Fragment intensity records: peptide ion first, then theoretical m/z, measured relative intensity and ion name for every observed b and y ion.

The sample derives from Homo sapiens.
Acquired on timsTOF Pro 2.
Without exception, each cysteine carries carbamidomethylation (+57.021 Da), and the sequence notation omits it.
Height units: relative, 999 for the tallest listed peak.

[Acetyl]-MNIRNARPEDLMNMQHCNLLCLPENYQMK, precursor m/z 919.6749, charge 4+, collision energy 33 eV
- mz[909.413]=999 "y7"
- mz[928.932]=862 "b15++"
- mz[683.318]=735 "y5"
- mz[1182.528]=685 "y9"
- mz[1022.498]=509 "y8"
- mz[1295.612]=421 "y10"

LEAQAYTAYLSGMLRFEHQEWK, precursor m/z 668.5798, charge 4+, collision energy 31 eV
- mz[947.967]=999 "y15++"
- mz[998.491]=974 "y16++"
- mz[702.348]=502 "y10++"
- mz[848.415]=468 "b8"
- mz[777.378]=453 "b7"
- mz[636.828]=409 "y9++"
- mz[333.192]=403 "y2"
- mz[513.267]=387 "b5"
- mz[243.134]=381 "b2"
- mz[1115.541]=356 "y18++"
- mz[727.352]=343 "y5"
- mz[774.375]=340 "y12++"
- mz[364.180]=284 "y5++"
- mz[912.448]=281 "y14++"
- mz[314.171]=228 "b3"
- mz[1011.478]=203 "b9"
- mz[830.917]=197 "y13++"
- mz[730.859]=194 "y11++"
- mz[1080.023]=194 "y17++"
- mz[676.330]=181 "b6"
- mz[442.230]=165 "b4"
- mz[856.395]=162 "y6"

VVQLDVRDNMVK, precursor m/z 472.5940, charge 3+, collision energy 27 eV
- mz[609.319]=999 "y10++"
- mz[658.853]=556 "y11++"
- mz[545.290]=501 "y9++"
- mz[246.181]=337 "y2"
- mz[762.393]=320 "y6"
- mz[431.234]=297 "y7++"
- mz[491.265]=279 "y4"
- mz[1089.572]=276 "y9"
- mz[488.748]=273 "y8++"
- mz[861.461]=242 "y7"
- mz[1039.553]=213 "b9"
- mz[976.488]=210 "y8"
- mz[377.222]=158 "y3"
- mz[1170.594]=147 "b10"
- mz[606.292]=92 "y5"

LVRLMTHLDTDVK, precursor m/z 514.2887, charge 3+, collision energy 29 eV
- mz[648.342]=999 "b11++"
- mz[714.433]=867 "b6"
- mz[426.250]=627 "b7++"
- mz[577.283]=627 "y5"
- mz[462.256]=617 "y4"
- mz[540.305]=593 "b9++"
- mz[482.345]=568 "b4"
- mz[827.426]=509 "y7"
- mz[246.181]=495 "y2"
- mz[851.492]=436 "b7"
- mz[928.473]=421 "y8"
- mz[482.792]=411 "b8++"
- mz[664.853]=401 "y11++"
- mz[590.829]=362 "b10++"
- mz[690.367]=353 "y6"
- mz[1295.678]=299 "b11"
- mz[613.385]=284 "b5"

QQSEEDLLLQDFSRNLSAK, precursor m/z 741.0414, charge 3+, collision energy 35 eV
- mz[983.000]=999 "y17++"
- mz[519.272]=838 "y9++"
- mz[1037.537]=778 "y9"
- mz[874.963]=674 "y15++"
- mz[775.442]=629 "y7"
- mz[639.844]=531 "y11++"
- mz[696.386]=528 "y12++"
- mz[752.928]=501 "y13++"
- mz[257.124]=494 "b2"
- mz[583.302]=490 "y10++"
- mz[810.441]=471 "y14++"
- mz[943.437]=434 "b8"
- mz[532.309]=389 "y5"
- mz[830.353]=370 "b7"
- mz[939.484]=355 "y16++"
- mz[344.156]=352 "b3"
- mz[1047.029]=326 "y18++"
- mz[1391.764]=314 "y12"
- mz[1165.596]=273 "y10"
- mz[688.410]=262 "y6"
- mz[1038.006]=262 "b18++"
- mz[1278.680]=225 "y11"
- mz[305.182]=202 "y3"
- mz[1056.521]=202 "b9"
- mz[845.408]=138 "b14++"
- mz[418.266]=101 "y4"
- mz[922.510]=82 "y8"
- mz[1689.808]=79 "b14"

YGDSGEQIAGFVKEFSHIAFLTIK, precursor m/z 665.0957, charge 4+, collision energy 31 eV
- mz[221.092]=999 "b2"
- mz[621.397]=946 "y5"
- mz[692.434]=946 "y6"
- mz[741.349]=892 "b14++"
- mz[868.990]=877 "y15++"
- mz[737.274]=816 "b7"
- mz[609.215]=610 "b6"
- mz[805.518]=595 "y7"
- mz[1025.080]=534 "y18++"
- mz[480.173]=480 "b5"
- mz[850.358]=473 "b8"
- mz[1176.678]=359 "y10"
- mz[653.364]=114 "y11++"
- mz[904.509]=84 "y16++"

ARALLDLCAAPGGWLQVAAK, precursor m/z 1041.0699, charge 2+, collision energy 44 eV
- mz[640.378]=999 "b6"
- mz[289.187]=693 "y3"
- mz[516.314]=588 "y5"
- mz[1055.567]=475 "b10"
- mz[1026.573]=427 "y10"

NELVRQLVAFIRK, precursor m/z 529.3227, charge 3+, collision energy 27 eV
- mz[563.366]=999 "y4"
- mz[671.938]=730 "y11++"
- mz[423.782]=624 "y7++"
- mz[736.459]=585 "y12++"
- mz[427.248]=581 "b7++"
- mz[476.782]=578 "b8++"
- mz[615.396]=500 "y10++"
- mz[612.346]=496 "b5"
- mz[512.301]=460 "b9++"
- mz[565.861]=441 "y9++"
- mz[367.240]=410 "y6++"
- mz[317.705]=359 "y5++"
- mz[733.472]=324 "y6"
- mz[634.404]=312 "y5"
- mz[357.177]=269 "b3"
- mz[740.405]=265 "b6"
- mz[853.489]=254 "b7"
- mz[846.556]=176 "y7"
- mz[416.298]=140 "y3"
- mz[952.557]=140 "b8"
- mz[974.615]=51 "y8"